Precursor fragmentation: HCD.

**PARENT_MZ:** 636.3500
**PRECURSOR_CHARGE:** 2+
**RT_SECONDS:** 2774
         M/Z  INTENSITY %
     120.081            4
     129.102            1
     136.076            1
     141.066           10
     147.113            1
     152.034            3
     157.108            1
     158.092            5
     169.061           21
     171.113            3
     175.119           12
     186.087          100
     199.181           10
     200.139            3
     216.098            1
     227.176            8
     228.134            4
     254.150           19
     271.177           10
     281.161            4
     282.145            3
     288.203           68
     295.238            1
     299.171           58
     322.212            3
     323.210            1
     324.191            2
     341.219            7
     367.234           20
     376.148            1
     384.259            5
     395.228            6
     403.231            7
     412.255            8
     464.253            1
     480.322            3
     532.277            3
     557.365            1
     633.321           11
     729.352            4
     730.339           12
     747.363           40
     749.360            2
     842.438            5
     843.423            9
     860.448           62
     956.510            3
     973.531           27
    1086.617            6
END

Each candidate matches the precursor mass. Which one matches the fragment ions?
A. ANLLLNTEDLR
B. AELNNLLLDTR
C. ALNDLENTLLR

The answer is A. Counting the matched b and y ions gives 12 for A, 1 for B and 4 for C.

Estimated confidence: high
Fragment matches: y1-H2O at 157.11, a2 at 158.09, b2-NH3 at 169.06, y1 at 175.12, b2 at 186.09, LL-CO internal at 199.18, NL-CO internal at 200.14, NT internal at 216.10, LL internal at 227.18, NL internal at 228.13, a3 at 271.18, b3-H2O at 281.16, b3-NH3 at 282.15, y2 at 288.20, b3 at 299.17, NLL internal at 341.22, a4 at 384.26, b4-NH3 at 395.23, y3 at 403.23, b4 at 412.26, y4 at 532.28, y5 at 633.32, y6-H2O at 729.35, y6-NH3 at 730.34, y6 at 747.36, y7-H2O at 842.44, y7-NH3 at 843.42, y7 at 860.45, y8-NH3 at 956.51, y8 at 973.53, y9 at 1086.62